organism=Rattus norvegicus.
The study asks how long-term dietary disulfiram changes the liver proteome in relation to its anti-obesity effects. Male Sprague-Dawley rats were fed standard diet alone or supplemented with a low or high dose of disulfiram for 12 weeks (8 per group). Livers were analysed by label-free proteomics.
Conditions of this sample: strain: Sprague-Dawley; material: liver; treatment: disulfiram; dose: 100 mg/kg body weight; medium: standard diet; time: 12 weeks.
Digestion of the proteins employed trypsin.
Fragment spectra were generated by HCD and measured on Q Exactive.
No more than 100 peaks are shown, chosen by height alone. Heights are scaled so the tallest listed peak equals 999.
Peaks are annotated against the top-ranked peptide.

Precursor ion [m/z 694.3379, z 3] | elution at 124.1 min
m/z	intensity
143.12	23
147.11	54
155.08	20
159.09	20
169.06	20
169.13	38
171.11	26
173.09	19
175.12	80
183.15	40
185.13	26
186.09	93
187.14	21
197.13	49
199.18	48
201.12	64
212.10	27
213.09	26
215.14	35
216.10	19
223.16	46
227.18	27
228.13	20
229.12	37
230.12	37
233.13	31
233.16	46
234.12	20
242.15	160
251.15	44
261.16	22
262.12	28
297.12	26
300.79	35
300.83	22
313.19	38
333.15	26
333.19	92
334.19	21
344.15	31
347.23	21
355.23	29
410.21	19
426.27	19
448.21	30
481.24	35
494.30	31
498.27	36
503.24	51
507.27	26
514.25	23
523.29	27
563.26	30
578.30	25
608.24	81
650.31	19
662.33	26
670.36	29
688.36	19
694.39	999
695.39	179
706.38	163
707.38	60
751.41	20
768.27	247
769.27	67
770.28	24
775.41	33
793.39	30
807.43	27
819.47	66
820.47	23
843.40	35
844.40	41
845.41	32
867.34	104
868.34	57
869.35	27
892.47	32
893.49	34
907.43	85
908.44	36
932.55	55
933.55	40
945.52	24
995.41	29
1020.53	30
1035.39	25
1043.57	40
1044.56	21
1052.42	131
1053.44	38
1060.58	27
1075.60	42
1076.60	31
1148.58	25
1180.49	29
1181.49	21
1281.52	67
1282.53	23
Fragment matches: y1 175.12, y3 333.19, y4 448.21, y5 608.24, y6 768.27, y7 867.34, y8 995.41, y9 1052.42, y10 1180.49, y11 1281.52, b3 242.15, b4 355.23, b5 426.27, y4-NH3++ 216.10, y9-NH3 1035.39, b6-NH3 523.29, b7-NH3 670.36, int. ANF 333.15, y3 iso1 334.19, y6 iso1 769.27, y6 iso2 770.28, y10 iso1 1181.49, y11 iso1 1282.53
Interpretation: GALLANFLTQGQVC[Carbamidomethyl]C[Carbamidomethyl]N[Deamidated]GTR - very strong
PTMs: carbamidomethylation on C14, carbamidomethylation on C15 and deamidation on N16
Molecular formula: C86H141N27O29S2
Monoisotopic mass: 2079.9830 Da
Error: +4.3 ppm
Backbone bonds with an ion: 13 of 18
Protein: 4-trimethylaminobutyraldehyde dehydrogenase (Aldh9a1, Q9JLJ3)
Observed mass: 2079.992 Da
Residues the ladder does not order: G1-L3, N6-L8, G17-T18